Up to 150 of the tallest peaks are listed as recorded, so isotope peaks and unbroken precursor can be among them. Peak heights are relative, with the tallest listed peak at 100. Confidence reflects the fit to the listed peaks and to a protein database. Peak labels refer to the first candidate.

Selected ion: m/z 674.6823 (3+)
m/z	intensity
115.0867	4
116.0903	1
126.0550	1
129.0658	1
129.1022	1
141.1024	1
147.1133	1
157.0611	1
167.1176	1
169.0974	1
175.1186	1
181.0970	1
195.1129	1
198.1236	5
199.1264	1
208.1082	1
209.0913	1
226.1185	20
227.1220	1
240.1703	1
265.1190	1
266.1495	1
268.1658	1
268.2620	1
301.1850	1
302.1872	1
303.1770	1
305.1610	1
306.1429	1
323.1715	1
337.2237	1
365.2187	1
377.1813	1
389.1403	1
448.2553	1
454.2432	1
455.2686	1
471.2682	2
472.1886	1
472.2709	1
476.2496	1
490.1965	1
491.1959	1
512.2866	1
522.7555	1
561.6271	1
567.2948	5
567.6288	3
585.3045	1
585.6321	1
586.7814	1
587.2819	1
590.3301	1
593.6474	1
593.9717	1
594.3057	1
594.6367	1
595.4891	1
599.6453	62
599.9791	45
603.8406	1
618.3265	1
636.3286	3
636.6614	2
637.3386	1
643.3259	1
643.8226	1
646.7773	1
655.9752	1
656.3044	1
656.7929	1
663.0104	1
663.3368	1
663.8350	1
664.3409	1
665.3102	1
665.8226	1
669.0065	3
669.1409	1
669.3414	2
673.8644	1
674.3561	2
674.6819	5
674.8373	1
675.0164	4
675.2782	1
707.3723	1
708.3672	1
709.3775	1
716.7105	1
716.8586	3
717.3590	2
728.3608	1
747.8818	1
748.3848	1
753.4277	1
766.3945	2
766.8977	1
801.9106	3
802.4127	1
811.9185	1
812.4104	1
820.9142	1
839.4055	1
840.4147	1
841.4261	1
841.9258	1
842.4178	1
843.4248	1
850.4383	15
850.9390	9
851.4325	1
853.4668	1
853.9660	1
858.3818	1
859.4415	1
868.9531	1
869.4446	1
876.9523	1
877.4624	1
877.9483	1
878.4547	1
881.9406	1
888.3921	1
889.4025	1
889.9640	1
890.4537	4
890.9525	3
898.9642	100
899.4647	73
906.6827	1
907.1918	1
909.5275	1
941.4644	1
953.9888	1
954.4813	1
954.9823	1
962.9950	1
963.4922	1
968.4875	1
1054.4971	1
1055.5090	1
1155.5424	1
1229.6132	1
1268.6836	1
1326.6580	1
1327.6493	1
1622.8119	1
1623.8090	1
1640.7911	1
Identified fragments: 141.1024 int. PA-CO, 167.1176 int. PP-CO, 169.0974 int. PA, 175.1186 y1, 195.1129 int. PP, 198.1236 a2, 199.1264 a2 iso1, 208.1082 b2-H2O, 209.0913 b2-NH3, 226.1185 b2, 227.1220 b2 iso1, 266.1495 int. PPA, 268.1658 int. PAV, 303.1770 y2, 305.1610 b3-H2O, 306.1429 b3-NH3, 323.1715 b3, 365.2187 int. PPAV, 454.2432 y4-NH3, 471.2682 y4, 472.2709 y4 iso1, 512.2866 int. PPAVF, 522.7555 y8^2+, 567.2948 y14^3+, 567.6288 y14^3+ iso1, 586.7814 y9^2+, 587.2819 y9^2+ iso1, 590.3301 b6, 599.6453 y15^3+, 599.9791 y15^3+ iso1, 643.3259 y10^2+, 643.8226 y10^2+ iso1, 669.0065 precursor-NH3^3+, 669.3414 precursor-NH3^3+ iso1, 674.6819 precursor^3+, 675.0164 precursor^3+ iso1, 716.8586 y11^2+, 717.3590 y11^2+ iso1, 766.3945 y12^2+, 766.8977 y12^2+ iso1, 801.9106 y13^2+, 802.4127 y13^2+ iso1, 841.9258 y14-NH3^2+, 850.4383 y14^2+, 850.9390 y14^2+ iso1, 888.3921 y7, 889.4025 y7 iso1, 889.9640 y15-H2O^2+, 890.4537 y15-NH3^2+, 890.9525 y15-NH3^2+ iso1, 898.9642 y15^2+, 899.4647 y15^2+ iso1, 953.9888 y16-H2O^2+, 954.4813 y16-NH3^2+, 954.9823 y16-NH3^2+ iso1, 962.9950 y16^2+, 963.4922 y16^2+ iso1, 1155.5424 y9-NH3
Best match: PQPPAVFLQRC(cam)QEPAQR
Reliability: 90%
Monoisotopic mass: 2021.0265 Da
Bonds covered: 13 of 16
Precursor neutral mass: 2021.025 Da

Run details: The sample: run type: standard. Fragmentation type: HCD. Source: synthetic peptides.